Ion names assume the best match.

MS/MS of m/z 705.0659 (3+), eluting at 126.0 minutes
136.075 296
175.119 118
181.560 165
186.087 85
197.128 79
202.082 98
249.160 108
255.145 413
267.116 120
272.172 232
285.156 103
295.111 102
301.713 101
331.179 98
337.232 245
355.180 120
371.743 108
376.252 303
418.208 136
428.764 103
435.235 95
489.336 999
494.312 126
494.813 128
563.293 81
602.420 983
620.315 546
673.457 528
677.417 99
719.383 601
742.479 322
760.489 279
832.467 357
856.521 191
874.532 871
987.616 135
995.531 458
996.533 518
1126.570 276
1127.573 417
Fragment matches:
y1	175.119
y2	272.172
y3	435.235
y4	563.293
y5	620.315
y6	719.383
y7	832.467
y8	995.531
y9	1126.570
b1	376.252
b2	489.336
b3	602.420
b4	673.457
b5	760.489
b6	874.532
b7	987.616
y2-NH3	255.145
y3-NH3	418.208
b5-H2O	742.479
b6-H2O	856.521
internal GQ	186.087
internal SN	202.082
internal MY-CO	267.116
internal VGQ	285.156
internal MY	295.111
imm Y	136.075
y8 isotope	996.533
Proposed sequence: (+304.21)-AIIASNIMYIVGQYPR 0.99
Elemental formula: C91[13C]7H158N22[15N]2O25S | Calculated monoisotopic mass: 2112.1726 Da | Share of listed intensity explained: 83% | Bond coverage: 15 of 15 | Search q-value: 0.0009 | Species: Homo sapiens | Order not fixed by the main ion series: none

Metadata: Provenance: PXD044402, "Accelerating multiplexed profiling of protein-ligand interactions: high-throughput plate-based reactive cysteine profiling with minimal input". The sample under study is from Homo sapiens. Sample conditions: strain: HEK293T; material: cell lysate; extract: DBIA-labelled cysteine peptides, streptavidin enrichment. The enzyme used for digestion was trypsin. Instrument = Orbitrap Eclipse; fragmentation = HCD.